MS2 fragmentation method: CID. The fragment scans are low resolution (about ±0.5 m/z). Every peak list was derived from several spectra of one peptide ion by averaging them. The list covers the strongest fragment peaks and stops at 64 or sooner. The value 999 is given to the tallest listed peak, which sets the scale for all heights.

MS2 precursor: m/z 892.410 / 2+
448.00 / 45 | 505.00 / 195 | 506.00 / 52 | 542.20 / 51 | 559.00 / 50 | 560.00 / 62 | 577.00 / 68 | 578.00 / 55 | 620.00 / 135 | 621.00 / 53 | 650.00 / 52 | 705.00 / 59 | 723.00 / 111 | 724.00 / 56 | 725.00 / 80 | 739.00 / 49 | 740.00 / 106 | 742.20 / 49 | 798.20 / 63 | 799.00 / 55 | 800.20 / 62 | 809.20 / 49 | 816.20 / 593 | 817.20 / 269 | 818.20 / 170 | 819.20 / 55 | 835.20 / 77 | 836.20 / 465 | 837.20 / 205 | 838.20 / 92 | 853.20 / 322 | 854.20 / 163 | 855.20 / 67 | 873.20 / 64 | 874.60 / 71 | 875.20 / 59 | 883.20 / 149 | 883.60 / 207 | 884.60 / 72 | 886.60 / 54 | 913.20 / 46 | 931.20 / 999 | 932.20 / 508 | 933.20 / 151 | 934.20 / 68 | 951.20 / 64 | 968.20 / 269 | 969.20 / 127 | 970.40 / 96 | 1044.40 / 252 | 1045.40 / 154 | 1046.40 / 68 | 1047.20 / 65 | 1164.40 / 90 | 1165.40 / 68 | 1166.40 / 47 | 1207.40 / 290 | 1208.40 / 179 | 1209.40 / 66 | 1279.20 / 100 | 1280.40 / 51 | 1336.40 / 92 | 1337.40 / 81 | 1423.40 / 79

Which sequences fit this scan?
ADNFEYIDPVDGSVSR
ID confidence: 0.99

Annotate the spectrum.
505.00  y5
620.00  y6 +D
816.20  y8 +PV
931.20  y9 +D
1044.40  y10 +I
1207.40  y11 +Y
742.20  y13^2 +FE
577.00  b5
740.00  b6 +Y
853.20  b7 +I
968.20  b8 +D
1164.40  b10 +PV
1279.20  b11 +D
1423.40  b13 +GS
798.20  y8-18
913.20  y9-18
559.00  b5-18
560.00  b5-17
723.00  b6-17
835.20  b7-18
836.20  b7-17
951.20  b8-17
1336.40  y12 or b12
883.20  p-18^2
506.00  y5 iso1
621.00  y6 iso1
724.00  b6-17 iso1
817.20  y8 iso1
837.20  b7-17 iso1
854.20  b7 iso1
932.20  y9 iso1
969.20  b8 iso1
1045.40  y10 iso1
1165.40  b10 iso1
1208.40  y11 iso1